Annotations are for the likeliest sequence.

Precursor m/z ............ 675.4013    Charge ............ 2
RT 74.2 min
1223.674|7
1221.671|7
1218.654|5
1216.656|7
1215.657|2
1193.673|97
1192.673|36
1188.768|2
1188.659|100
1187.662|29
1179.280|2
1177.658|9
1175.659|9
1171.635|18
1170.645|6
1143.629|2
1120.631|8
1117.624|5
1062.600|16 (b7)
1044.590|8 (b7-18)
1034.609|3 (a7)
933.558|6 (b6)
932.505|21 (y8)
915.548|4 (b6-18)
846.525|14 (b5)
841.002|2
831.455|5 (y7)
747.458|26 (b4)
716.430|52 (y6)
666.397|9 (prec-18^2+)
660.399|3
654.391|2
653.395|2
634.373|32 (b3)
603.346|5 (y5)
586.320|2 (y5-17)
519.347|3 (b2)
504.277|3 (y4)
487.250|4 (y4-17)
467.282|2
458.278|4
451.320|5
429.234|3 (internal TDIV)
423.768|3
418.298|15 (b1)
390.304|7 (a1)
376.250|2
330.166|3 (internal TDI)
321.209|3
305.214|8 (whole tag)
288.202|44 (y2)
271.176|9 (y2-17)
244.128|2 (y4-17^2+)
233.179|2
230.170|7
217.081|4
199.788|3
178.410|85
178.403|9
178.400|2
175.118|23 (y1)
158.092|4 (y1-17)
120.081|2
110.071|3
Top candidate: [TMTpro]-LTDIVSELR, 99%
Molecular formula: C53[13C]7H105N13[15N]2O19
Share of listed intensity explained: 40%
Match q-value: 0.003
Organism: Homo sapiens
Cleavage: one end was not made by the enzyme

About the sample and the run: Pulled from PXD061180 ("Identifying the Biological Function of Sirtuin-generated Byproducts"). The biological material was derived from Homo sapiens. Experimental condition: strain: HCT116; material: cell lysate; extract: soluble fraction after 48-58 °C heat gradient; multiplexed treatments: water control, O-acetyl-ADP-ribose, ADP-ribose, nicotinamide, NAD, AMP (1 mM each). Proteins were digested with trypsin. Spectra from Orbitrap Fusion Lumos, fragmentation method HCD.